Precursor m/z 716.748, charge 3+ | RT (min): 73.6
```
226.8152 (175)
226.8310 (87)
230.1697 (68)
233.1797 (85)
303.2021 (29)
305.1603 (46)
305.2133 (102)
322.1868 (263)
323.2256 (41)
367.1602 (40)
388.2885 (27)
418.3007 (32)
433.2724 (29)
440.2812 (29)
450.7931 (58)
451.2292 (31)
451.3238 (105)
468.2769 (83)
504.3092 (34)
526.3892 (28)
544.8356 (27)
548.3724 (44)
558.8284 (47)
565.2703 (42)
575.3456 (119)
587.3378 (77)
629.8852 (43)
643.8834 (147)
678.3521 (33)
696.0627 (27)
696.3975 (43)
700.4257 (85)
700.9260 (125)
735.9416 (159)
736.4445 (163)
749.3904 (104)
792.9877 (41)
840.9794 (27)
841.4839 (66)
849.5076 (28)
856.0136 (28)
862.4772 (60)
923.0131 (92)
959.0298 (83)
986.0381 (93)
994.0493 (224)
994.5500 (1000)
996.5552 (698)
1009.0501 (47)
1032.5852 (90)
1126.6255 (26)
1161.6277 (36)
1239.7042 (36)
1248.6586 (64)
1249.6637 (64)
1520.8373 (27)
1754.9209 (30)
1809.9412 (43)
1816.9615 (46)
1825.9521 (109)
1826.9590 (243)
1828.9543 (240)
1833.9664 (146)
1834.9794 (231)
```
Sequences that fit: {"(+304.21)-YK(+304.21)SEGLIAINEFR": "very high"}
Chemical formula: C86[13C]14H160N20[15N]4O27 | Share of listed intensity explained: 30% | Backbone bonds with an ion: 11 of 12 | From protein: Small ribosomal subunit protein bS1 (rpsA, Q6MP05) | Position in protein: 76-88 | Protein's organism: Bdellovibrio bacteriovorus | Observed mass: 2147.222 Da | Order not fixed by the main ion series: F12-R13
Identified fragments:
ion	m/z
y2-17	305.1603
cleaved tag	305.2133
y2	322.1868
a1	440.2812
b2(2+)	450.7931
y3	451.2292
b1	468.2769
b4(2+)	558.8284
y4	565.2703
b5(2+)	587.3378
b6(2+)	643.8834
y5	678.3521
b7(2+)	700.4257
b7(2+) isotope	700.9260
b8(2+)	735.9416
b8(2+) isotope	736.4445
y6	749.3904
y12(2+)	840.9794
b10(2+)	849.5076
y7	862.4772
y9	1032.5852
y10	1161.6277
y11	1248.6586
y11 isotope	1249.6637

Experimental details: Cleaved with trypsin. Mass spectrometer used: Orbitrap Fusion Lumos.